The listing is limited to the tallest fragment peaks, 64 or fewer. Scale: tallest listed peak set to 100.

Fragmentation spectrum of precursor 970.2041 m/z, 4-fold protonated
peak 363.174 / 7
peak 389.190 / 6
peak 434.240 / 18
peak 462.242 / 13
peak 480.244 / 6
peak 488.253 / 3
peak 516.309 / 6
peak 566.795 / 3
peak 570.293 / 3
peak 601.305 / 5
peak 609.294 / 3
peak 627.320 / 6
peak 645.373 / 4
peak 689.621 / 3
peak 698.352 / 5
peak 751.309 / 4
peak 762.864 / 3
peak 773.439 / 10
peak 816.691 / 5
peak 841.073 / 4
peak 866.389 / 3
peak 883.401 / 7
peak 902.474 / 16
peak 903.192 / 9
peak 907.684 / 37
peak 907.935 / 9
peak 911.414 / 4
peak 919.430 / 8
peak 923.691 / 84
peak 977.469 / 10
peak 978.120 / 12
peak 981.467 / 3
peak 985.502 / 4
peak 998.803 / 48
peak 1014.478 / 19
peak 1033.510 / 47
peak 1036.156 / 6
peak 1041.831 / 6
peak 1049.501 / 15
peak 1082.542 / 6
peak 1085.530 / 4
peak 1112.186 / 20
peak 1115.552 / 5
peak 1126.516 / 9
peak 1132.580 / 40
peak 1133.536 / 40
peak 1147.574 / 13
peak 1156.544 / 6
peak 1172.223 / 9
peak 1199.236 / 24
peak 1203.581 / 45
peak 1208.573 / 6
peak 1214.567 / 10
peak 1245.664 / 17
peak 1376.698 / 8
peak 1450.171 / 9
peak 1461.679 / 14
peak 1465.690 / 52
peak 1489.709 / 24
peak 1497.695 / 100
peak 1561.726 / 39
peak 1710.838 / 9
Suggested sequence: EGPPVFEQPEM[Oxidation]TYEKLM[Oxidation]EYGNMLVMEQENVKR
Confidence in the match: 0.85
Also possible: n/a
Error: +4.0 ppm
Share of listed intensity explained: 58%
Backbone bonds with an ion: 14 of 31
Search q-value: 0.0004
Stretches of unproven order: E1-G2, P3-V5, E10-E18, Y19-N21, E28-R32
Peak labels:
y24^2+ 1497.695
y30^4+ 923.691
y24-CH4SO^2+ 1465.690
y24^3+ 998.803
y8 1033.510
y27^3+ 1133.536
y9 1132.580
y25^2+ 1561.726
y10 1245.664
y7 902.474
b5-H2O 462.242
y6 773.439
y14 1710.838
y11 1376.698
b5 480.244
b6 627.320
y9-NH3 1115.552
PVFEQ internal 601.305
PPVFEQ internal 698.352
y5 645.373
b6-H2O 609.294
b9 981.467
PPVFE internal 570.293
y9^2+ 566.795

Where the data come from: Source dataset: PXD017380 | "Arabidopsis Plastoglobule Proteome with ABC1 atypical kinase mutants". This sample is of Arabidopsis thaliana origin. Sample conditions: strain: Col-0; time: 2.5 weeks growth; medium: soil, 16 hour photoperiod. Proteins were digested with trypsin. Measurements were performed with Q Exactive as the instrument.